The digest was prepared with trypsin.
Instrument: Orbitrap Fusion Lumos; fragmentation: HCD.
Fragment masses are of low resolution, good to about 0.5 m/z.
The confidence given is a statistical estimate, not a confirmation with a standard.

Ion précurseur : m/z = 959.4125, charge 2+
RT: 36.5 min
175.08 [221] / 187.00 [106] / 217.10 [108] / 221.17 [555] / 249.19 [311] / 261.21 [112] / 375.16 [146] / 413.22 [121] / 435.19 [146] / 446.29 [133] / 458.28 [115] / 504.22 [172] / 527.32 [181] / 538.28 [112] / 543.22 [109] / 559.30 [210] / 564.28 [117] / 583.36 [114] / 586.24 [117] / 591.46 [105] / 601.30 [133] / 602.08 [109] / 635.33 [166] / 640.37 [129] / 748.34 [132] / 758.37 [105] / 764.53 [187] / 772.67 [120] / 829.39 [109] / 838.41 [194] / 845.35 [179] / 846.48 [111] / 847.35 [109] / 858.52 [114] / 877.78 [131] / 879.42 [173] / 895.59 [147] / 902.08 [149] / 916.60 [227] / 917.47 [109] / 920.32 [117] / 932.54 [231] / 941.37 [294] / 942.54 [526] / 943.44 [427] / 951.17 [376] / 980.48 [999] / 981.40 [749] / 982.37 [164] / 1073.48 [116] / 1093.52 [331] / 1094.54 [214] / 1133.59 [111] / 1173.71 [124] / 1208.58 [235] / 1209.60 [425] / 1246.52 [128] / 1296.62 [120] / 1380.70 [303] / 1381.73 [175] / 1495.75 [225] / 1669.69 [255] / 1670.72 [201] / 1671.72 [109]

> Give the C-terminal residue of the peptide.
Residue: arginine (R).

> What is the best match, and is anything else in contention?
- TFSSDGDDLPTFAEMER (99%)

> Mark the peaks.
y8 at 980.48, y8 isotope at 981.40, a2 at 221.17, y9 at 1093.52, b2 at 249.19, y12 at 1380.70, y15 at 1669.69, y10 at 1208.58, y13 at 1495.75, y1 at 175.08, y9 isotope at 1094.54, y15 isotope at 1670.72, y12 isotope at 1381.73, y5 at 635.33, y3 at 435.19, y13²⁺ at 748.34, b9-H2O at 920.32, y4 at 564.28, b5 at 538.28

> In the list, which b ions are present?
b2 and b5.

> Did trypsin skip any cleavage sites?
The peptide contains none.

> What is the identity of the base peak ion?
m/z 980.48: y8, the last 8 residues (PTFAEMER), charge 1+.